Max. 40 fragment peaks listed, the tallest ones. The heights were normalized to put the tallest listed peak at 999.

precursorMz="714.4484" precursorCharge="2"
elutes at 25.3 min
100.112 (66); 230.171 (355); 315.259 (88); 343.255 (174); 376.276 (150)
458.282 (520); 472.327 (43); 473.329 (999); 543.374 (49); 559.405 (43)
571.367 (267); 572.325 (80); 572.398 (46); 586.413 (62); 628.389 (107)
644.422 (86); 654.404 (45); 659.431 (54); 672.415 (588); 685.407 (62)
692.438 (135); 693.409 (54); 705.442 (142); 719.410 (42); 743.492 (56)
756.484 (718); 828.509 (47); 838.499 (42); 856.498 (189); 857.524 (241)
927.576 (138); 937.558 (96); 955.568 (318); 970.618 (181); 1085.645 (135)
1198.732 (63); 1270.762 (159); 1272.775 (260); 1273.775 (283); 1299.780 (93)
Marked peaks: 473.329 [y(2)], 756.484 [y(5)], 672.415 [b(4)], 458.282 [b(2)], 230.171 [intact tag], 955.568 [b(7)], 571.367 [b(3)], 857.524 [y(6)], 856.498 [b(6)], 970.618 [y(7)], 343.255 [b(1)], 376.276 [y(1)], 705.442 [precursor-H2O++], 927.576 [a(7)], 1085.645 [y(8)], 937.558 [b(7)-H2O], 315.259 [a(1)], 644.422 [a(4)], 659.431 [y(4)], 543.374 [a(3)], 828.509 [a(6)], 572.398 [y(3)], 654.404 [b(4)-H2O]
Suggested sequence: [TMT6plex]-LDLTPSVPK[TMT6plex]
Certainty: 99%
Could also be: -
Theoretical neutral mass: 1426.8801 Da
Share of listed intensity explained: 77%
Order taken from the database: none

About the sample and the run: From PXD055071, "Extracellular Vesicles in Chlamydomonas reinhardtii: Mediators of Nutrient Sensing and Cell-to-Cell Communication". This sample is of Chlamydomonas reinhardtii origin. The study examines extracellular vesicles released by the green microalga Chlamydomonas reinhardtii at different growth stages and under nitrogen depletion. EV proteomes were compared across logarithmic growth, nitrogen depletion and plateau (stationary) stage cultures, each in triplicate. Conditions of this sample: material: extracellular vesicles from culture medium. The protease here was trypsin. Instrument: Orbitrap Fusion, HCD.